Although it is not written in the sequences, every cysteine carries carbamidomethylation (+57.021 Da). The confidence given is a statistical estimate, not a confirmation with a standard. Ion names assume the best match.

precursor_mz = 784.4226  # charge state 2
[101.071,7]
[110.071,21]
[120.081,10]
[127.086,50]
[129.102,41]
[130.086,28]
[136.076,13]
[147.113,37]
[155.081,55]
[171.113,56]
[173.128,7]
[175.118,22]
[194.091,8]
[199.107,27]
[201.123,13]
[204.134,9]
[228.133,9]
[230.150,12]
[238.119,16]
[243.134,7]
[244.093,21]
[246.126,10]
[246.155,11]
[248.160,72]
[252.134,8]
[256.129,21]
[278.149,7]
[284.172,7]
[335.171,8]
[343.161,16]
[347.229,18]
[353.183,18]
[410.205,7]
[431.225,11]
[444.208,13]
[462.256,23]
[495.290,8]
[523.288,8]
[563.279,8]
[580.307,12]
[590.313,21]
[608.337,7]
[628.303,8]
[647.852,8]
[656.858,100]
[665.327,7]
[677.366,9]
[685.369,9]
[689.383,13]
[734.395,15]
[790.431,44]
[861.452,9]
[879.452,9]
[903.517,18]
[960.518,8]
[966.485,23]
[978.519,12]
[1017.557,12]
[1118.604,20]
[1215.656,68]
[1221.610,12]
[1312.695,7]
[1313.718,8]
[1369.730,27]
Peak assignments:
y1	147.113
y2	248.160
y3	347.229
y4	462.256
y5	590.313
y6	689.383
y7	790.431
y8	903.517
y9	1017.557
y10	1118.604
y11	1215.656
y11²⁺	608.337
y12²⁺	656.858
y13	1369.730
y13²⁺	685.369
b2	199.107
b3	256.129
b4	353.183
b7	665.327
b9	879.452
b10	978.519
b12	1221.610
y1-H2O	129.102
y1-NH3	130.086
y2-H2O	230.150
y12-H2O²⁺	647.852
b3-H2O	238.119
b4-H2O	335.171
b9-H2O	861.452
b10-H2O	960.518
a2	171.113
a3	228.133
internal-PG-CO	127.086
internal-PG	155.081
internal-TV-CO	173.128
internal-TV	201.123
internal-QD	244.093
internal-PGP	252.134
internal-VQD	343.161
internal-PPTN	410.205
internal-TVQD	444.208
internal-PPTNI	523.288
immonium Q	101.071
Best match: TPGPPTNITVQDVTK, very high, 99%
Chemical formula: C68H114N18O24
Calculated mass: 1566.8253 Da
Source protein: Titin (TTN, Q8WZ42)
Order not shown by the fragments: T1-P2

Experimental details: The specimen is from Homo sapiens. Sample details: clinical group: histologically normal; time: adult; material: heart; extract: basic reversed-phase peptide fractionation; method: basic reversed-phase fractionation, LTQ Orbitrap Velos; fraction: 02. MS/MS fragmentation: HCD.